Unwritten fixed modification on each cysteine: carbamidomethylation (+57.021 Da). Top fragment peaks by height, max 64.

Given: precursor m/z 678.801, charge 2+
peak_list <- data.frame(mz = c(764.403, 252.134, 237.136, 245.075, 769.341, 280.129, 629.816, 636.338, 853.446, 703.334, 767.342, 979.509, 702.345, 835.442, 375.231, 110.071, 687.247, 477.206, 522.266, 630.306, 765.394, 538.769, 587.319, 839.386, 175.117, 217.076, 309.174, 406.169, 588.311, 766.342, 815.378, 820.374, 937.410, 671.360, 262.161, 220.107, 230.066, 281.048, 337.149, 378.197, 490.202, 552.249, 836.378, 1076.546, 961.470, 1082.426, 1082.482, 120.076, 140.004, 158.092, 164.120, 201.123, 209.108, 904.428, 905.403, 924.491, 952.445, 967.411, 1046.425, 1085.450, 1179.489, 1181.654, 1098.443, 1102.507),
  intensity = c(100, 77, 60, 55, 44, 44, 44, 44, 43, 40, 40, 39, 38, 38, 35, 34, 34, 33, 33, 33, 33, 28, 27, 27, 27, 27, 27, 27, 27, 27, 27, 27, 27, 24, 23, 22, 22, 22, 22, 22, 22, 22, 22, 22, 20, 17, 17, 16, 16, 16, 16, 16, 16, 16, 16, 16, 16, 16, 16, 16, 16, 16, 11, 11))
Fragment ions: 175.12 -> y1, 636.34 -> y6, 764.40 -> y8, 835.44 -> y9, 979.51 -> y11, 1076.55 -> y12, 538.77 -> y12²⁺, 281.05 -> b2, 158.09 -> y1-NH3, 961.47 -> y11-H2O, 280.13 -> b3-H3PO4, 337.15 -> b4-H3PO4, 552.25 -> b7-H3PO4, 767.34 -> b10-H3PO4, 629.82 -> p-H3PO4²⁺
Best candidate: (ac)-AS(ph)PGSAGASGLGFR [secure]
Mods: acetylation on the N-terminus and phosphorylation on S2
Theoretical neutral mass: 1355.5871 Da
Share of listed intensity explained: 29%
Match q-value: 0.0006
Neutral mass: 1355.587 Da
Order not shown by the fragments: A1-S2, G4-S5, G7-A8, S9-F13

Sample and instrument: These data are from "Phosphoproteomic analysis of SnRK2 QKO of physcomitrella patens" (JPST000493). Sample details: organism: Physcomitrella patens. Digestion enzyme: trypsin. Recorded on TripleTOF 5600.